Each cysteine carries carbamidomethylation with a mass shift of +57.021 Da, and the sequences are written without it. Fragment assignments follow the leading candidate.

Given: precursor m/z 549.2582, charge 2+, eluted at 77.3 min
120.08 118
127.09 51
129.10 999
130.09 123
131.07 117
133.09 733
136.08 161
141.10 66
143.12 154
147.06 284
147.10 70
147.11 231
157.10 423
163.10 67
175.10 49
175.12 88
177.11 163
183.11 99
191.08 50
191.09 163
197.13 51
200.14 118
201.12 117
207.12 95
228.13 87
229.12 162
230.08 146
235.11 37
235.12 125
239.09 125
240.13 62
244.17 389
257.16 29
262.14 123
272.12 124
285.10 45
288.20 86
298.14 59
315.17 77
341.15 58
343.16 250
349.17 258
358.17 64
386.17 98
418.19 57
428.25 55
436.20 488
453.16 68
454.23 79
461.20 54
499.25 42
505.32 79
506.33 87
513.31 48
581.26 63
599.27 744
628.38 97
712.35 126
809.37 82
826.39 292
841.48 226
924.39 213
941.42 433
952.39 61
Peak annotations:
m/z 129.10: a1
m/z 130.09: y1-NH3
m/z 136.08: Y immonium
m/z 147.11: y1
m/z 157.10: b1
m/z 200.14: internal-NI-CO
m/z 228.13: internal-NI
m/z 230.08: internal-DN
m/z 262.14: y2
m/z 272.12: b2
m/z 343.16: internal-DNI
m/z 349.17: y3
m/z 358.17: a3
m/z 386.17: b3
m/z 418.19: y4-H2O
m/z 436.20: y4
m/z 453.16: internal-YSSD
m/z 499.25: b4
m/z 581.26: y5-H2O
m/z 599.27: y5
m/z 712.35: y6
m/z 809.37: y7-NH3
m/z 826.39: y7
m/z 924.39: y8-NH3
m/z 941.42: y8
Best candidate: [Carbamyl]-LDNIYSSDK (prob. 90%)
Chemical formula: C46H72N12O19 | Calculated mass: 1096.5037 Da | Bond coverage: 8 of 8 | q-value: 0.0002 | Protein's organism: Homo sapiens | Order not fixed by the main ion series: none

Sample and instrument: Biological source: Homo sapiens. Recorded for this sample: strain: LX-2; material: hepatic stellate cells (live-cell labeling); comparison: 10 µM DP-PT probe versus no-probe control. Proteins were cut into peptides with trypsin. Measured on Q Exactive (HCD).